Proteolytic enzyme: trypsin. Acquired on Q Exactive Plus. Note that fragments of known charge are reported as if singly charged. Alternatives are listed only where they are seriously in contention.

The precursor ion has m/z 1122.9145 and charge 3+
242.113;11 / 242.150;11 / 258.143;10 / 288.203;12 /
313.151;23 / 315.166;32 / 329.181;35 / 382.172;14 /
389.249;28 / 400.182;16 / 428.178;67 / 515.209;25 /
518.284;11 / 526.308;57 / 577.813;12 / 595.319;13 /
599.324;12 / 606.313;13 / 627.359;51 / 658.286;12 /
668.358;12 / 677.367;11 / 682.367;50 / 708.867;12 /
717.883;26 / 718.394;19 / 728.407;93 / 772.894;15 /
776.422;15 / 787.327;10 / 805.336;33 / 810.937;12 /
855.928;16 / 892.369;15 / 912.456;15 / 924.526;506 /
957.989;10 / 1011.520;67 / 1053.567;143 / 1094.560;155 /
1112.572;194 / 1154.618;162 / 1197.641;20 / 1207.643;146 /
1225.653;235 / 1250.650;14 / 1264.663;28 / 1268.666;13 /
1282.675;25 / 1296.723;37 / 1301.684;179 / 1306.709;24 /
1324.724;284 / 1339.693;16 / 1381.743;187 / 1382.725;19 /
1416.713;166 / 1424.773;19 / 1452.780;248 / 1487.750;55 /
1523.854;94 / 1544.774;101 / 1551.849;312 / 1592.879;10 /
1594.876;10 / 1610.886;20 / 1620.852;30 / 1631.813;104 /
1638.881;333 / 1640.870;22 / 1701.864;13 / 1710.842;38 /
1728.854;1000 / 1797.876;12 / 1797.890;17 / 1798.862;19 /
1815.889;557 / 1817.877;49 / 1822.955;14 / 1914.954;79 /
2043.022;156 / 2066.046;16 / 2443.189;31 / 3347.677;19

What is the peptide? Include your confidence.
ALGSPDRAGSVTLVGAVSPSGADFTEPVTTHTIR
Confidence in the match: almost certain

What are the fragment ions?
288.203 [y2], 389.249 [y3], 526.308 [y4], 627.359 [y5], 728.407 [y6], 924.526 [y8], 1053.567 [y9], 1154.618 [y10], 577.813 [y10++], 1301.684 [y11], 1416.713 [y12], 708.867 [y12++], 1487.750 [y13], 1544.774 [y14], 772.894 [y14++], 1631.813 [y15], 1728.854 [y16], 1815.889 [y17], 1914.954 [y18], 957.989 [y18++], 2043.022 [y20], 242.150 [b3], 329.181 [b4], 912.456 [b10], 1011.520 [b11], 1112.572 [b12], 1225.653 [b13], 1324.724 [b14], 1381.743 [b15], 1452.780 [b16], 1551.849 [b17], 776.422 [b17++], 1638.881 [b18], 1822.955 [b20], 2066.046 [b23], 2443.189 [b26], 518.284 [y9-H2O++], 1710.842 [y16-H2O], 855.928 [y16-H2O++], 1797.876 [y17-H2O], 1798.862 [y17-NH3], 1094.560 [b12-H2O], 1207.643 [b13-H2O], 1306.709 [b14-H2O], 682.367 [b15-H2O++], 717.883 [b16-H2O++], 810.937 [b18-H2O++], 1296.723 [a14], 1523.854 [a17], 1610.886 [a18], 242.113 [GSP internal], 258.143 [LGS internal], 313.151 [PSGA internal], 315.166 [AGSV internal], 428.178 [PSGAD internal]

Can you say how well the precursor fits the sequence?
Taking 1122.9145 as the calculated m/z, the error equals 0.0 ppm.

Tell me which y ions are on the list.
y2, y3, y4, y5, y6, y8, y9, y10, y11, y12, y13, y14, y15, y16, y17, y18 and y20.

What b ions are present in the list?
b3, b4, b10, b11, b12, b13, b14, b15, b16, b17, b18, b20, b23 and b26.